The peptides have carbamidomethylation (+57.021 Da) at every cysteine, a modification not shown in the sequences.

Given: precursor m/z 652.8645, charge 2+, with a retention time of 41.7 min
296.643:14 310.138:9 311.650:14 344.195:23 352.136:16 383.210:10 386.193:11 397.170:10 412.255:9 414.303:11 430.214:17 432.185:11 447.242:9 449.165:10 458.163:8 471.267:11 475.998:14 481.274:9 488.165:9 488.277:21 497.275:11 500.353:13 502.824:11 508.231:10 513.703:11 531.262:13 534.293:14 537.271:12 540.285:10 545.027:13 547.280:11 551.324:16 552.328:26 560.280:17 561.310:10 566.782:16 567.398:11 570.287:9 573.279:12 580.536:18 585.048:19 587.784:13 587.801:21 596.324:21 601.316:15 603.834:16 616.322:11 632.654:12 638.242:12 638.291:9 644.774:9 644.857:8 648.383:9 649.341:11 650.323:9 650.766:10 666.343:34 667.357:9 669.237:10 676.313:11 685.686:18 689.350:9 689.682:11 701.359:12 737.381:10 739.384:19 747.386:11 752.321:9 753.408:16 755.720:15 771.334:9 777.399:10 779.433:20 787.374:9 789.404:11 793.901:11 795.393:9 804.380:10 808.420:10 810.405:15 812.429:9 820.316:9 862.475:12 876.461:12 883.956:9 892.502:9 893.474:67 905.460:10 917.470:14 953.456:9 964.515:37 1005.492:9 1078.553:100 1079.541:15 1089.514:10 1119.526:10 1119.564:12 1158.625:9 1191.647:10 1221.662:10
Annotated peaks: {"1078.553": "y9", "893.474": "y7", "964.515": "y8", "666.343": "y5", "587.801": "y10-NH3(2+)", "596.324": "y10(2+)", "779.433": "y6", "551.324": "y4", "534.293": "y4-NH3", "917.470": "b8", "531.262": "y9-NH3(2+)", "876.461": "y7-NH3", "1191.647": "y10", "737.381": "b7-NH3", "412.255": "b4", "1158.625": "b10", "447.242": "y7(2+)"}
Proposed peptide: LLNANLDYIQK
Assignment confidence: 99%
Other possibilities: nothing close
Modified residues: none
Chemical formula: C59H97N15O18
Calculated mass: 1303.7136 Da
Mass error: +0.6 ppm
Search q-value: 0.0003
Source protein: Metallo-beta-lactamase domain-containing protein (NEF87_002971, A0ABY6HTE5)
Protein's organism: Candidatus Lokiarchaeum
Order taken from the database: I9-Q10

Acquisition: Species: Candidatus Lokiarchaeum ossiferum. Experimental condition: material: formaldehyde-crosslinked cell lysate; treatment: anti-Lokiactin antibody pull-down; extract: immunoprecipitation, on-bead digest. Proteins were digested with trypsin. The mass spectrometer was timsTOF HT.